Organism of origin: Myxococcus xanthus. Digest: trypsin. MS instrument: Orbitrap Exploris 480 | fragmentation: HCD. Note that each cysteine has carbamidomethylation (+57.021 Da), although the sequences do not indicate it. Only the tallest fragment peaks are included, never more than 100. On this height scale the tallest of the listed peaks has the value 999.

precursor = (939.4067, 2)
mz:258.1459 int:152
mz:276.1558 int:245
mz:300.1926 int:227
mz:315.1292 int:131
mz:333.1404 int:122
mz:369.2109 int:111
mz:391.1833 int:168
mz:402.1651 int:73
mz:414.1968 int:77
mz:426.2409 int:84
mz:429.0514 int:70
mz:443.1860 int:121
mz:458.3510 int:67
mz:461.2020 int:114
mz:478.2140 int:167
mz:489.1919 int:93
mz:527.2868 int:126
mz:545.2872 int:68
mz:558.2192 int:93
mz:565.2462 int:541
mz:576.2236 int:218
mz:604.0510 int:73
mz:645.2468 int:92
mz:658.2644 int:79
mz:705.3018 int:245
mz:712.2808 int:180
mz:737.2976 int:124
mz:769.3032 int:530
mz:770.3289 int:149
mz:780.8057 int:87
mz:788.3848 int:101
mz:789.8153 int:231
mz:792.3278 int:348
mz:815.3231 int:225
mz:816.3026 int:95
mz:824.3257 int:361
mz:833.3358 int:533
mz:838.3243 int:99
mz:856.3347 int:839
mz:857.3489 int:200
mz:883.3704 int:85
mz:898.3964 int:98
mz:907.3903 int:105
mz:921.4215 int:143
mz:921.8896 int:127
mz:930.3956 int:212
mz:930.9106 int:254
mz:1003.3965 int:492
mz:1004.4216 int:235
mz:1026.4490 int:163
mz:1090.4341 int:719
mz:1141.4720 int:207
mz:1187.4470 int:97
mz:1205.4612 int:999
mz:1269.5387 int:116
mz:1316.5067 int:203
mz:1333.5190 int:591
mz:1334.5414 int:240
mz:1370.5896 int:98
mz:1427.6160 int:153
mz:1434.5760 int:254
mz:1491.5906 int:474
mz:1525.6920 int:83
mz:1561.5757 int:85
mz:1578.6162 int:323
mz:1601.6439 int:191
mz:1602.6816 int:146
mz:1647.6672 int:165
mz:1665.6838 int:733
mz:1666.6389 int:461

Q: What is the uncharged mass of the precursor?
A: 1876.799 Da, i.e. (m/z − 1.00728) × 2.

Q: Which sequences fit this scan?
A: LVSSGTQDSFSGM[+15.9949]SSDEK (prob. 99%)

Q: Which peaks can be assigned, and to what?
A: 258.1459 y2-H2O, 276.1558 y2, 300.1926 b3, 333.1404 internal-SSGT, 369.2109 b4-H2O, 391.1833 y3, 402.1651 internal-GTQD, 478.2140 y4, 527.2868 b6-H2O, 545.2872 b6, 565.2462 y5, 658.2644 y12-H2O^2+, 705.3018 y7-CH4SO, 712.2808 y6, 737.2976 y14-H2O^2+, 769.3032 y7, 780.8057 y15-H2O^2+, 788.3848 b8, 789.8153 y15^2+, 824.3257 y16-H2O^2+, 833.3358 y16^2+, 838.3243 y8-H2O, 856.3347 y8, 930.3956 precursor-H2O^2+, 1003.3965 y9, 1090.4341 y10, 1141.4720 y11-CH4SO, 1187.4470 y11-H2O, 1205.4612 y11, 1316.5067 y12-NH3, 1333.5190 y12, 1434.5760 y13, 1491.5906 y14, 1578.6162 y15

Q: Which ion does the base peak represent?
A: Peak at m/z 1205.4612, assigned y11: the last 11 residues (DSFSGMSSDEK), charge 1+.

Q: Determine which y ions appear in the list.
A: y2, y3, y4, y5, y6, y7, y8, y9, y10, y11, y12, y13, y14, y15 and y16.